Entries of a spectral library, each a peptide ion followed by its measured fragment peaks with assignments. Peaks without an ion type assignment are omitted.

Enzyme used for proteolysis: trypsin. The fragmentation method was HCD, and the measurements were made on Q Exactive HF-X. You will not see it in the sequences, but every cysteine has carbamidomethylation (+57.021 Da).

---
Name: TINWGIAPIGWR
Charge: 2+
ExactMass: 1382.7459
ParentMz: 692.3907
peakList:
  157.136: 0.06  # internal IA-28
  159.094: 0.07  # immonium W
  175.122: 0.11  # y1
  185.132: 0.03  # internal IA
  187.147: 0.91  # a2
  215.142: 0.40  # b2
  228.138: 0.14  # internal IN
  242.153: 0.03  # internal GIA
  244.112: 0.03  # internal WG
  273.139: 0.33  # internal NW-28
  301.134: 0.25  # internal NW
  329.187: 0.42  # b3
  358.157: 0.17  # internal NWG
  418.224: 0.07  # y3
  471.239: 0.05  # internal INWG
  487.271: 0.05  # a4
  515.266: 0.04  # b4
  554.279: 0.04  # b5-18
  555.263: 0.06  # b5-17
  572.292: 0.03  # b5
  576.808: 0.04  # y10-17^2+
  611.336: 0.04  # y5-17
  628.366: 0.46  # y5
  668.351: 0.02  # b6-17
  683.880: 0.06  # prec-17^2+
  699.403: 0.65  # y6
  812.491: 0.23  # y7
  869.511: 1.00  # y8
  1055.593: 0.32  # y9
  1152.615: 0.06  # y10-17
  1169.637: 0.32  # y10
Confidence in the match: 0.99

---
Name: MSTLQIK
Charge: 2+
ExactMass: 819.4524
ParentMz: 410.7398
peakList:
  101.073: 0.17  # immonium Q
  104.055: 1.00  # immonium M
  129.104: 0.42  # y1-18
  130.089: 0.17  # y1-17
  147.115: 0.37  # y1
  191.088: 0.30  # a2
  219.083: 0.18  # b2
  260.201: 0.15  # y2
  388.261: 0.11  # y3
  501.345: 0.17  # y4
  602.397: 0.33  # y5
  689.430: 0.68  # y6
Confidence in the match: 0.99